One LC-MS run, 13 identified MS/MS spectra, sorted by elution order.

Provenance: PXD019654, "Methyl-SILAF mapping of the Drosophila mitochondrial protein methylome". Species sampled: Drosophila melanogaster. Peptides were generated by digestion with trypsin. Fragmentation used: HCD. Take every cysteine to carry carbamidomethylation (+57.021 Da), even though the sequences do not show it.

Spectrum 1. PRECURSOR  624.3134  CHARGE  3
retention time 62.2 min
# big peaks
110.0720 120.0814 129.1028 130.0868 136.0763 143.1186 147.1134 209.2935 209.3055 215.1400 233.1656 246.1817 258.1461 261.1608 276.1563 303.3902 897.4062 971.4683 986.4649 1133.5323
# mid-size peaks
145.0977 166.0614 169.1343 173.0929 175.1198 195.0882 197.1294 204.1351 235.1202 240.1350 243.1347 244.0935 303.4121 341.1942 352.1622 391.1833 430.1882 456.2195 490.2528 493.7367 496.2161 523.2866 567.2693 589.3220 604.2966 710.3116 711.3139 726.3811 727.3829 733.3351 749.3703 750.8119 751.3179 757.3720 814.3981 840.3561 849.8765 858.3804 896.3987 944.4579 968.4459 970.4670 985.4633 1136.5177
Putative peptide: ELPHCNVGTIGHVDHGK at M+1
Estimated confidence: 85%
Alternatives: other - 15%
Modifications: only the fixed ones
Molecular formula: C79H124N26O25S
Taxon: Drosophila melanogaster
Observed mass: 1869.918 Da (M+1 peak)
Annotation: 129.1028: y1-H2O; 147.1134: y1; 110.0720: H immonium; 130.0868: y1-NH3; 215.1400: a2; 814.3981: y15^2+; 341.1942: y3; 749.3703: y7; 204.1351: y2; 496.2161: b9-NH3^2+; 751.3179: b6; 456.2195: y4; 243.1347: b2

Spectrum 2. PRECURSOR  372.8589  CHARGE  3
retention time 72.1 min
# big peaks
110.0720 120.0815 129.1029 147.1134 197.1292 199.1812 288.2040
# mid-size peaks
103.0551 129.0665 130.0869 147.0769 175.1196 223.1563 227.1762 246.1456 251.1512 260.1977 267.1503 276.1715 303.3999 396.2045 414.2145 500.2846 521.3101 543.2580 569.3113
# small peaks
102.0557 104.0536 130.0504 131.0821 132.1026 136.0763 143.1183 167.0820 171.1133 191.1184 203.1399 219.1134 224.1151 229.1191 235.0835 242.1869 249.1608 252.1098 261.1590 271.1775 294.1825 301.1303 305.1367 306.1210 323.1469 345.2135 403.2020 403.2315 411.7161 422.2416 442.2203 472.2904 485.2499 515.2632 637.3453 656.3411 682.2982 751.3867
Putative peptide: FFANHPDLR
Estimated confidence: 99%
Alternatives: none in contention
Modifications: none
Molecular formula: C52H73N15O13
Taxon: Drosophila melanogaster
Observed mass: 1115.555 Da
Annotation: 120.0815: F immonium; 288.2040: y2; 110.0720: H immonium; 500.2846: y4; 175.1196: y1; 267.1503: a2; 637.3453: y5; 323.1469: int ANH; 751.3867: y6; 403.2315: y3; 411.7161: y7^2+; 403.2020: y7-NH3^2+; 271.1775: y2-NH3; 485.2499: y8^2+

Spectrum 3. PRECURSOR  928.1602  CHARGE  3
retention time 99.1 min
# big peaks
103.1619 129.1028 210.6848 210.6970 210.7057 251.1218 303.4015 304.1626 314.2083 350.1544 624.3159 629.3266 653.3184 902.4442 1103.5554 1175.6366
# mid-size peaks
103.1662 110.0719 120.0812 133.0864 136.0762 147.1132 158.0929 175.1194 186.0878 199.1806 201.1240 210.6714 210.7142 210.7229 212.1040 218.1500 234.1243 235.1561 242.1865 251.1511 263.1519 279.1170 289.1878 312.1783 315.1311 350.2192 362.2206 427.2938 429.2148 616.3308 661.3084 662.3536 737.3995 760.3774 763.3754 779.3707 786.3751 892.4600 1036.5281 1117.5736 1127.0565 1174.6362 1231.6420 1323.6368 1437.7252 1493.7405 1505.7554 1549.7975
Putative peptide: ALSDHHVYLEGTLLKPNMVTAGQSAK at M+2
Estimated confidence: 90%
Alternatives: none in contention
Modifications: none
Molecular formula: C122H198N34O38S
Observed mass: 2781.459 Da (M+2 peak)
Annotation: 1103.5554: y11; 129.1028: y1-H2O; 653.3184: b12-H2O^2+; 201.1240: y2-NH3; 147.1132: y1; 760.3774: b7; 136.0762: Y immonium; 110.0719: H immonium; 661.3084: b6; 892.4600: y9; 1231.6420: y12; 616.3308: y12^2+; 1323.6368: b12; 1036.5281: b9; 1549.7975: b14; 218.1500: y2; 662.3536: y7

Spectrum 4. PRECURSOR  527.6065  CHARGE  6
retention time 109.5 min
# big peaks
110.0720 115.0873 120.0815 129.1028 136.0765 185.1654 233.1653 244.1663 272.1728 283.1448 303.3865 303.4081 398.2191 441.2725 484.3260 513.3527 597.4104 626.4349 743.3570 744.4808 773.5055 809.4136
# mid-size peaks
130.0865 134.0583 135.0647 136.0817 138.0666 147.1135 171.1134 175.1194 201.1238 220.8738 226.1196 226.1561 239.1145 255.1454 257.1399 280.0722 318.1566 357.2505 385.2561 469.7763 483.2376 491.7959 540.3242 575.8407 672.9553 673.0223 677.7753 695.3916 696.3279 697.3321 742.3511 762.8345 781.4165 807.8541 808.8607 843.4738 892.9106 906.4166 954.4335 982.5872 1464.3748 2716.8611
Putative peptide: FIHEDDKCVAFHDVAPQAPTHFLVIPR at M+1
Estimated confidence: 98%
Alternatives: none in contention
Modifications: only the fixed ones
Molecular formula: C145H215N39O39S
Taxon: Drosophila melanogaster
Observed mass: 3159.595 Da (M+1 peak)
Annotation: 120.0815: F immonium; 110.0720: H immonium; 744.4808: y6; 272.1728: y2; 597.4104: y5; 484.3260: y4; 233.1653: a2; 398.2191: b3; 441.2725: y7^2+; 175.1194: y1; 892.9106: b15^2+; 385.2561: y3; 540.3242: y9^2+; 695.3916: int PTHFLV; 255.1454: y2-NH3; 575.8407: y10^2+; 982.5872: y8; 807.8541: b13^2+; 483.2376: int PTHF; 491.7959: y8^2+

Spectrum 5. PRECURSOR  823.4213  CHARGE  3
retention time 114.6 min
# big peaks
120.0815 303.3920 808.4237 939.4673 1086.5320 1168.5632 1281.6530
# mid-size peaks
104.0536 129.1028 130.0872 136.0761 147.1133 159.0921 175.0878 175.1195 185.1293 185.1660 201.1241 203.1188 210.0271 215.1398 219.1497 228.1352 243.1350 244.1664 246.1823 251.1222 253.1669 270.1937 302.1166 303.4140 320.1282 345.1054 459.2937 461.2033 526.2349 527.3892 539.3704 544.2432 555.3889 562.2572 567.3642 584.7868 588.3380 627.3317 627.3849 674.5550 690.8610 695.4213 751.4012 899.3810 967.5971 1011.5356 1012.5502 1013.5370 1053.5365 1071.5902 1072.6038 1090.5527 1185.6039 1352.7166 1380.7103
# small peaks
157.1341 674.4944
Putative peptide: IRPTVQEDGGDIVFMGYEGGVVK at M+2
Estimated confidence: 99%
Alternatives: none in contention
Modifications: none
Molecular formula: C109H172N28O35S
Observed mass: 2467.242 Da (M+2 peak)
Annotation: 1168.5632: b11; 808.4237: y8; 1086.5320: y10; 939.4673: y9; 120.0815: F immonium; 1281.6530: b12; 1185.6039: y11; 129.1028: y1-H2O; 270.1937: b2; 228.1352: int VQ; 253.1669: b2-NH3; 1380.7103: b13; 136.0761: Y immonium; 147.1133: y1; 201.1241: int TV; 459.2937: y5; 246.1823: y2; 751.4012: y7; 695.4213: b6; 567.3642: b5; 584.7868: b11^2+; 588.3380: y6; 175.1195: b3-H2O^2+; 104.0536: M immonium; 1053.5365: b10; 690.8610: b13^2+; 345.1054: int DGGD; 539.3704: a5; 130.0872: y1-NH3; 1352.7166: a13

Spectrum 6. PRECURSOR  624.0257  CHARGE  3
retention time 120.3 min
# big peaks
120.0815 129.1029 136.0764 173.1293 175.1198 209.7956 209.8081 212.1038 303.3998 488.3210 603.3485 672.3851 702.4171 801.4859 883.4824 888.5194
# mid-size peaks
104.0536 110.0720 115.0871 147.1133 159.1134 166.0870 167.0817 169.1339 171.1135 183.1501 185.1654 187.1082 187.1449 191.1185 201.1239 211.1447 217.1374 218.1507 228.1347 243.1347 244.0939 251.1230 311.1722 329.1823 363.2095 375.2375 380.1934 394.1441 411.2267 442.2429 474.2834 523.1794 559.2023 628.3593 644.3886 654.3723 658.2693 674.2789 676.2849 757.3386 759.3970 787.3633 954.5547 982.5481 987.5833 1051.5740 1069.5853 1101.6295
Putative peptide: AFRVPTPNVSVVDLTVR
Estimated confidence: 99%
Alternatives: none in contention
Modifications: none
Molecular formula: C84H140N24O24
Observed mass: 1869.055 Da
Annotation: 702.4171: y6; 888.5194: y8; 603.3485: y5; 672.3851: b6; 883.4824: b8; 488.3210: y4; 801.4859: y7; 173.1293: int TV-CO; 212.1038: int PN; 120.0815: F immonium; 175.1198: y1; 1051.5740: b10-H2O; 187.1082: int VS; 987.5833: y9; 159.1134: int VS-CO; 654.3723: b6-H2O; 954.5547: a9; 201.1239: int TV; 474.2834: b4; 442.2429: b8^2+; 311.1722: int PNV; 644.3886: a6; 1069.5853: b10; 375.2375: y3; 191.1185: a2; 982.5481: b9; 1101.6295: y10

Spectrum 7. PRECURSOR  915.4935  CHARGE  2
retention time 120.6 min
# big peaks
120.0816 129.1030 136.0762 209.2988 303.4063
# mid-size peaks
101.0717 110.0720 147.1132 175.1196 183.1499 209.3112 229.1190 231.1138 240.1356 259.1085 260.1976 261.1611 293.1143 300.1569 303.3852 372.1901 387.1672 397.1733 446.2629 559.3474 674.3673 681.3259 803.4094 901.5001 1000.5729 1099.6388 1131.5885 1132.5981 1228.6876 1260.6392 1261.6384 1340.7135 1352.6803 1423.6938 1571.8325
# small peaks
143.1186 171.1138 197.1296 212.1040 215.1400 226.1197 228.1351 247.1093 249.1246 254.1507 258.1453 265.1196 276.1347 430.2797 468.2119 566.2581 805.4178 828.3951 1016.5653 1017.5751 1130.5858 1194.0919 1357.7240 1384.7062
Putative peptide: EKNTQEVVENVIGELK at M+1
Estimated confidence: 99%
Alternatives: none in contention
Modifications: none
Molecular formula: C78H133N21O29
Taxon: Drosophila melanogaster
Observed mass: 1828.972 Da (M+1 peak)
Annotation: 129.1030: y1-H2O; 446.2629: y4; 240.1356: b2-H2O; 101.0717: Q immonium; 1000.5729: y9; 260.1976: y2; 901.5001: y8; 1228.6876: y11; 147.1132: y1; 1099.6388: y10; 1571.8325: y14; 559.3474: y5; 372.1901: b3; 258.1453: b2

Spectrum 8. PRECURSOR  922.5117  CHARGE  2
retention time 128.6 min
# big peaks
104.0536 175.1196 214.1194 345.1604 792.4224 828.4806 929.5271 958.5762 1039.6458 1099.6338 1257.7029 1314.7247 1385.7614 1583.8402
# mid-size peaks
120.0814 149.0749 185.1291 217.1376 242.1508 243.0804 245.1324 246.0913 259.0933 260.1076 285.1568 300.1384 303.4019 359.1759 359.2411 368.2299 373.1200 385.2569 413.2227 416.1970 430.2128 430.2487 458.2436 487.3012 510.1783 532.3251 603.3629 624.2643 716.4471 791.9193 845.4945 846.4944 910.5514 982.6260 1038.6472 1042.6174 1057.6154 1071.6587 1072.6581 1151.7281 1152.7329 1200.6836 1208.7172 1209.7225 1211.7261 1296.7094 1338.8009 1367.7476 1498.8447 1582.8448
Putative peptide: VNMIAGGTGITPMLQLAR at M+1
Estimated confidence: 90%
Alternatives: none in contention
Modifications: none
Molecular formula: C79H139N23O23S2
Observed mass: 1843.009 Da (M+1 peak)
Annotation: 214.1194: b2; 345.1604: b3; 1385.7614: y14; 1314.7247: y13; 828.4806: y7; 1099.6338: y10; 929.5271: y8; 104.0536: M immonium; 175.1196: y1; 1257.7029: y12; 1200.6836: y11; 359.1759: int NMI; 246.0913: int NM; 1042.6174: y9; 430.2128: int NMIA; 217.1376: int MI-CO; 1367.7476: y14-H2O; 458.2436: b4; 487.3012: y4; 430.2487: a4; 245.1324: int MI; 1498.8447: y15; 359.2411: y3; 185.1291: int IA; 242.1508: int LQ; 1296.7094: y13-H2O

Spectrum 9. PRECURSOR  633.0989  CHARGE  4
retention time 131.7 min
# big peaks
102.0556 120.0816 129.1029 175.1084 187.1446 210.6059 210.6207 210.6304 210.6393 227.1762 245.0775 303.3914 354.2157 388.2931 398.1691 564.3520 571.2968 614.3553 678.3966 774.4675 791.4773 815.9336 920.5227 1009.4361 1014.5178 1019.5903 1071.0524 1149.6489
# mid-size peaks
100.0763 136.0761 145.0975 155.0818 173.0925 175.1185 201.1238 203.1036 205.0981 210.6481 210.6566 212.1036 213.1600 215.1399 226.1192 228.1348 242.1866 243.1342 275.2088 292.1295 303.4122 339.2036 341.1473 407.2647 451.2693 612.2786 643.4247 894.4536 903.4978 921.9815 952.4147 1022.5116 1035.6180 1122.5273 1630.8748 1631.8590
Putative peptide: KGPAPLNLEVPTHEFPNEGLLVVG at M+2
Estimated confidence: 90%
Alternatives: none in contention
Modifications: none
Molecular formula: C116H183N29O34
Taxon: Drosophila melanogaster
Observed mass: 2528.366 Da (M+2 peak)
Annotation: 175.1084: y2; 678.3966: b7; 120.0816: F immonium; 920.5227: b9; 354.2157: b4; 1014.5178: b19^2+; 398.1691: int PNEG; 102.0556: E immonium; 815.9336: b15^2+; 1019.5903: b10; 1071.0524: b20^2+; 791.4773: b8; 564.3520: b6; 226.1192: int GPA; 612.2786: int PTHEF; 341.1473: int PNE; 903.4978: b9-NH3; 451.2693: b5; 1630.8748: b15

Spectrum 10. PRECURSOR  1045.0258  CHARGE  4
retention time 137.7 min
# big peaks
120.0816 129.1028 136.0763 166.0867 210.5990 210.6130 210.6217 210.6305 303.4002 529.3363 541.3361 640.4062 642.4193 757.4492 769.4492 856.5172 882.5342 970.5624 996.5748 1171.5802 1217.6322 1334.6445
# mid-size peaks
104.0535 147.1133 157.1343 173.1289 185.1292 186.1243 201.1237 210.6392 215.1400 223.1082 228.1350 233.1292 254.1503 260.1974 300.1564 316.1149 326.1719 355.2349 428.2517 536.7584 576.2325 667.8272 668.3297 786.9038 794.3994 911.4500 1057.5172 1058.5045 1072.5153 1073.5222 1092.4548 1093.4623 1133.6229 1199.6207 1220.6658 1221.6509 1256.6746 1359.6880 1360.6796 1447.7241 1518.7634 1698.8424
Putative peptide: LADLMERDQVYLASLETLDN(deam)GKPYSMSYNVDLPTAIK at M+2
Estimated confidence: 90%
Alternatives: none in contention
Modifications: deamidation on N20
Molecular formula: C184H292N44O62S2
Observed mass: 4176.074 Da (M+2 peak)
Annotation: 136.0763: Y immonium; 529.3363: y5; 1171.5802: b10; 642.4193: y6; 757.4492: y7; 1334.6445: b11; 129.1028: y1-H2O; 970.5624: y9; 856.5172: y8; 1698.8424: y15; 668.3297: b11^2+ M+1; 228.1350: int QV; 1447.7241: b12; 667.8272: b11^2+; 104.0535: M immonium; 147.1133: y1; 1518.7634: b13; 1133.6229: y10; 300.1564: b3; 1073.5222: b9 M+1; 326.1719: int DLP; 201.1237: int SL; 1072.5153: b9; 215.1400: int TL; 186.1243: int GK; 1220.6658: y11; 157.1343: a2; 185.1292: b2; 1057.5172: y19^2+; 794.3994: b14-H2O^2+; 260.1974: y2; 173.1289: int SL-CO; 536.7584: b9^2+

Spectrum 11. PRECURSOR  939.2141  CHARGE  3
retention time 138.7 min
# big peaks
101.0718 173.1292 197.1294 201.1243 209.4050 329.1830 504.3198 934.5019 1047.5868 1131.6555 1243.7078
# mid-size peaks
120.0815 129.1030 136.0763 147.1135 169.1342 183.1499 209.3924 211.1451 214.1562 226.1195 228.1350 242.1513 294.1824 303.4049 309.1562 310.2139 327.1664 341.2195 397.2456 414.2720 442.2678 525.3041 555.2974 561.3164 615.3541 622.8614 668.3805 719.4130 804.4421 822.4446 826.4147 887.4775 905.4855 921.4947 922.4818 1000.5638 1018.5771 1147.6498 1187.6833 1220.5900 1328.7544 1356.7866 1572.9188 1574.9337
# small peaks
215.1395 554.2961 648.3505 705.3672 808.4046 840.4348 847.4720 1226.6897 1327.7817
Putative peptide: TVQIPVIGGHSGVTILPVLSQSQPLFK
Estimated confidence: 90%
Alternatives: none in contention
Modifications: none
Molecular formula: C130H215N33O36
Taxon: Drosophila melanogaster
Observed mass: 2814.620 Da
Annotation: 329.1830: b3; 1243.7078: y11; 504.3198: y4; 173.1292: a2; 201.1243: b2; 101.0718: Q immonium; 934.5019: y8; 197.1294: int PV; 1047.5868: y9; 214.1562: int QI-CO; 169.1342: int PV-CO; 120.0815: F immonium; 442.2678: b4; 242.1513: int QI; 1187.6833: y23^2+; 719.4130: y6; 310.2139: int IPV; 1572.9188: b16; 226.1195: int QP; 211.1451: int IP; 129.1030: y1-H2O; 294.1824: y2; 228.1350: int VQ; 1356.7866: y12; 414.2720: a4; 183.1499: int IP-CO; 561.3164: int PVIGGH; 397.2456: int PVLS; 615.3541: y5-NH3; 147.1135: y1; 341.2195: int VQI; 525.3041: int PVLSQ; 1147.6498: b23-H2O^2+; 215.1395: int TI; 847.4720: y7; 1226.6897: y11-NH3

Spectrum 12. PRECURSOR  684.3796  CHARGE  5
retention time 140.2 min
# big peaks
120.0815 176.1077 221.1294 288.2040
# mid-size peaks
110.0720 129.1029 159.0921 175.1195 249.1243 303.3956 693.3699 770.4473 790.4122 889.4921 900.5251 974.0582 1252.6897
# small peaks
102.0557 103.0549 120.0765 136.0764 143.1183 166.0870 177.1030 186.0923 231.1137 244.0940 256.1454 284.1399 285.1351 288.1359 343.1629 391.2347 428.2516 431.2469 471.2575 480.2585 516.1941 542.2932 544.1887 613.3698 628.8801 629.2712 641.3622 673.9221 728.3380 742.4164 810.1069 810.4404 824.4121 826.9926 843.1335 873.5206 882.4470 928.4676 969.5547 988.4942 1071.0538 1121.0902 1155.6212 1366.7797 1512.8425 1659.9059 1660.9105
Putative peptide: FTGIKENVVGEGTHFFIPWVQRPIIFDIR at M+2
Estimated confidence: 90%
Alternatives: none in contention
Modifications: none
Molecular formula: C163H243N41O40
Taxon: Drosophila melanogaster
Observed mass: 3416.862 Da (M+2 peak)
Annotation: 288.2040: y2; 120.0815: F immonium; 221.1294: a2; 770.4473: y12^2+; 790.4122: b7; 249.1243: b2; 110.0720: H immonium; 900.5251: y14^2+; 175.1195: y1; 974.0582: y15^2+; 159.0921: W immonium; 810.4404: y20^3+ M+1; 471.2575: int KENV; 873.5206: y7; 102.0557: E immonium; 284.1399: int PW; 1121.0902: b20-H2O^2+; 256.1454: int PW-CO; 826.9926: y13^2+; 843.1335: y21^3+; 882.4470: b16^2+; 810.1069: y20^3+; 343.1629: int ENV; 244.0940: int EN; 288.1359: b3-H2O; 428.2516: int GIKE; 628.8801: y10^2+; 231.1137: b2-H2O; 285.1351: int HF

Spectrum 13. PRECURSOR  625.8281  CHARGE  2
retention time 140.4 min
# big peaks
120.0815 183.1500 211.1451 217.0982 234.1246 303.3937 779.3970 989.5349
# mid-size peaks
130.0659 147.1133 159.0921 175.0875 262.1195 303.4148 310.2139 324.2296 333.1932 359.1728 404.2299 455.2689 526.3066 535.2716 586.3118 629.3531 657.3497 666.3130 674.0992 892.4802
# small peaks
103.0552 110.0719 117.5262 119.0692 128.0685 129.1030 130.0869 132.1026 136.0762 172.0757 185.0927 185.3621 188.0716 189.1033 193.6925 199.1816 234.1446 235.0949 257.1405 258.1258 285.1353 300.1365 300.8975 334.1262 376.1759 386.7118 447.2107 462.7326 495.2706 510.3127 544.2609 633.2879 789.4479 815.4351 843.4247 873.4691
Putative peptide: NFPILMMAWK
Estimated confidence: 99%
Alternatives: none in contention
Modifications: none
Molecular formula: C60H91N13O12S2
Observed mass: 1249.642 Da
Annotation: 234.1246: a2; 120.0815: F immonium; 183.1500: int PI-CO; 779.3970: y6; 989.5349: y8; 211.1451: int PI; 666.3130: y5; 892.4802: y7; 333.1932: y2; 535.2716: y4; 657.3497: int PILMMA; 324.2296: int PIL; 404.2299: y3; 455.2689: int PILM; 147.1133: y1; 262.1195: b2; 159.0921: W immonium; 586.3118: int PILMM; 359.1728: b3; 129.1030: y1-H2O; 130.0869: y1-NH3; 334.1262: int MMA; 495.2706: y8^2+; 447.2107: int LMMA; 258.1258: int AW; 376.1759: int LMM